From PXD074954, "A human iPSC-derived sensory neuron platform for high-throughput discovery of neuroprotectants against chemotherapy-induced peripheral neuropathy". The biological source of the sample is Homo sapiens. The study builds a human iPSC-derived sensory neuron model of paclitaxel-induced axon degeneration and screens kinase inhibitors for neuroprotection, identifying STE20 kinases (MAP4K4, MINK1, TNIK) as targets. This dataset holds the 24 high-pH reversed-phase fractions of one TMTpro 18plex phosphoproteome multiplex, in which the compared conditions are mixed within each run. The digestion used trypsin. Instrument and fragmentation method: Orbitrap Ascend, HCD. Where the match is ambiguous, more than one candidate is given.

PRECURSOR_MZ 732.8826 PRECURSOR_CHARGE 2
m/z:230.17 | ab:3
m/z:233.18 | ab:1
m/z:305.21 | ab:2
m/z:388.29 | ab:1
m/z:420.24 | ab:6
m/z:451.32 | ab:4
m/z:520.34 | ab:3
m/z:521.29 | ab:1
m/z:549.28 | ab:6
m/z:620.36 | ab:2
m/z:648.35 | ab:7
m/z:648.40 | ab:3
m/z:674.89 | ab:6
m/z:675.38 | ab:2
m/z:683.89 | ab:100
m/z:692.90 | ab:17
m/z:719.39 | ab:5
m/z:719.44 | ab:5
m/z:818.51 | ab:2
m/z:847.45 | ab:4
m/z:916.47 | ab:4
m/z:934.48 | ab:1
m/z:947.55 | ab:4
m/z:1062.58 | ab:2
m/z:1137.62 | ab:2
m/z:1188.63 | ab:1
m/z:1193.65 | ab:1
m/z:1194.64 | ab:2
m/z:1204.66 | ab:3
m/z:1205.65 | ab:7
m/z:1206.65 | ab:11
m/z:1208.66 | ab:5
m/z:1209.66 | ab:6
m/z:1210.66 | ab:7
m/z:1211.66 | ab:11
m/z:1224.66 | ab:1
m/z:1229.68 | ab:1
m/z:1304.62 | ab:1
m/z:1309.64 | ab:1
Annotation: 451.32 y1, 420.24 b1, 549.28 b2, 648.35 b3, 719.39 b4, 847.45 b5, 520.34 y2-98, 648.40 y3-98, 719.44 y4-98, 818.51 y5-98, 947.55 y6-98, 521.29 a2, 620.36 a3, 683.89 p-98^2, 305.21 tag ion
First choice: [TMTpro]-DEVAQS[Phospho]K[TMTpro] (prob. 0.99)
Mods: a TMTpro tag on the N-terminus, phosphorylation on S6 and a TMTpro tag on K7
Formula: C47[13C]14H104N11[15N]4O23P
Share of listed intensity explained: 61%
Backbone bonds with an ion: 6 of 6
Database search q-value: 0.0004
Species: Homo sapiens
Order not shown by the fragments: none